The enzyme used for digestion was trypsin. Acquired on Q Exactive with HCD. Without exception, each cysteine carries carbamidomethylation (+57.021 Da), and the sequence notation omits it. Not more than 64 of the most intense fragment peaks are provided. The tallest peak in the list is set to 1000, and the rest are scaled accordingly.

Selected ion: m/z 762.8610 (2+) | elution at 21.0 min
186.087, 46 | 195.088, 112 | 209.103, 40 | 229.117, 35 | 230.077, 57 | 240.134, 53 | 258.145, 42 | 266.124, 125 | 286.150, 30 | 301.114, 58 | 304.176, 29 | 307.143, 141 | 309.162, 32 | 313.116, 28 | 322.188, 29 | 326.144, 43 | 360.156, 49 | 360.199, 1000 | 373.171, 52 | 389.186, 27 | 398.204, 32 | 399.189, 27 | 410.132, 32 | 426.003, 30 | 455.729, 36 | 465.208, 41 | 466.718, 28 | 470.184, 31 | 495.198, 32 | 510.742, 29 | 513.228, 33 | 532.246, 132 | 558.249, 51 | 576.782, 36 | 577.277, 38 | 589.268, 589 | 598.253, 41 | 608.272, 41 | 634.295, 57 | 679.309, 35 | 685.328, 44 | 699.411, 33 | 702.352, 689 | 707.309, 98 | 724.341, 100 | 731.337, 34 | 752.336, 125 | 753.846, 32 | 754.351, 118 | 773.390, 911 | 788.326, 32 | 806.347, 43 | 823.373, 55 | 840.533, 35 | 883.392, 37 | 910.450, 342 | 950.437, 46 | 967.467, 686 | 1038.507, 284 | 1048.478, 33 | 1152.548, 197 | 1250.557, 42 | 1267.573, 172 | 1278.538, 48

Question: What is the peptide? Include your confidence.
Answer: GSIDNAGHALGGDGQR
Conf.: near certain

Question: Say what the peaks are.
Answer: 360.20: y3, 532.25: y5, 589.27: y6, 702.35: y7, 773.39: y8, 910.45: y9, 455.73: y9^2+, 967.47: y10, 1038.51: y11, 1152.55: y12, 576.78: y12^2+, 1267.57: y13, 634.30: y13^2+, 258.15: b3, 373.17: b4, 558.25: b6, 752.34: b8, 823.37: b9, 286.15: y2-NH3, 685.33: y7-NH3, 950.44: y10-NH3, 1250.56: y13-NH3, 240.13: b3-H2O, 470.18: b5-NH3, 598.25: b7-NH3, 806.35: b9-NH3, 724.34: a8, 753.85: parent-H2O^2+, 754.35: parent-NH3^2+, 186.09: int NA, 195.09: int GH, 209.10: int HA, 229.12: int ID, 230.08: int DN, 266.12: int AGH, 301.11: int DNA, 322.19: int HAL

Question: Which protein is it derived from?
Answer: Uncharacterized protein (LMXM_27_2170, E9AZC3), residues 478 to 493.

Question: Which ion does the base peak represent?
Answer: The peak at m/z 360.199 is assigned to y3, which represents the last 3 residues (GQR), charge 1+.

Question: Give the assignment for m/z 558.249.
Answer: That peak, m/z 558.249, is b6: the first 6 residues (GSIDNA), charge 1+.

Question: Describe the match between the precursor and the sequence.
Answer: A theoretical m/z of 762.8611 puts the error at -0.2 ppm.